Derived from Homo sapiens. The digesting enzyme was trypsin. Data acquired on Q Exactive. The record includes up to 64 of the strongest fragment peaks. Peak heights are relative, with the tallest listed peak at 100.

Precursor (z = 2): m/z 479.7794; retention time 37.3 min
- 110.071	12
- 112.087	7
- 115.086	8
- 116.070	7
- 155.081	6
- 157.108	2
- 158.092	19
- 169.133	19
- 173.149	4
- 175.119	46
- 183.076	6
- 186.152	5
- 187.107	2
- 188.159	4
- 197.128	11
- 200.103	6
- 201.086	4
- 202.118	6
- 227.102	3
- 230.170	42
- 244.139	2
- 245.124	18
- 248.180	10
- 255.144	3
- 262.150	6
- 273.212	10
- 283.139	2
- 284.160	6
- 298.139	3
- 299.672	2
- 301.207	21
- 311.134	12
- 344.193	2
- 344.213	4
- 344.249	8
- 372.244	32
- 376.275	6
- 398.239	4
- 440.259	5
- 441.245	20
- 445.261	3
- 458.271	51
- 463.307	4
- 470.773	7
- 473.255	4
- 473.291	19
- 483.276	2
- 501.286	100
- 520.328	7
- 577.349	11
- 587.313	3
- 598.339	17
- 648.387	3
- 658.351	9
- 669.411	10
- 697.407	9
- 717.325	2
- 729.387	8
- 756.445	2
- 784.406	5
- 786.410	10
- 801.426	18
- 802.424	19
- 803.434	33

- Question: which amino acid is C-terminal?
  Arginine (R).

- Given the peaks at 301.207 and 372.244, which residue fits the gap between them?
  Observed difference: 71.037. Matching residue: alanine (A). Residue mass: 71.037.

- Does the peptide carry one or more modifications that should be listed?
  Yes. What should be reported: a TMT 6/10/11-plex tag on the N-terminus.

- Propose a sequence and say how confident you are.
  [TMT6plex]-AAEPVSR [almost certain, 99%]

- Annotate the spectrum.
  y1 +R = 175.119, y2 +S = 262.150, y4 +PV = 458.271, y5 +E = 587.313, y6 +A = 658.351, b1 +[TMT6plex]-A = 301.207, b2 +A = 372.244, b3 +E = 501.286, b4 +P = 598.339, b5 +V = 697.407, y1-H2O = 157.108, y1-NH3 = 158.092, y2-H2O = 244.139, y2-NH3 = 245.124, y3-NH3 = 344.193, y4-H2O = 440.259, y4-NH3 = 441.245, b3-H2O = 483.276, a1 = 273.212, a2 = 344.249, a3 = 473.291, a5 = 669.411, precursor-H2O(2+) = 470.773, int(PV-CO) = 169.133, int(AE-H2O) = 183.076, int(VS) = 187.107, int(PV) = 197.128, int(AE) = 201.086, int(EP) = 227.102, int(PVS) = 284.160, int(AEP) = 298.139, imm. R-NH3 = 112.087, tag ion = 230.170

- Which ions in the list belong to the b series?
  b1, b2, b3, b4 and b5.

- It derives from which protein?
  Septin-9 (SEPTIN9, Q9UHD8), residues 100 to 106.

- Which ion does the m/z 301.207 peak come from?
  The annotation at m/z 301.207 is b1, which stands for the first residue (A), charge 1+.

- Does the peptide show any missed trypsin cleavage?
  Missed cleavages: none.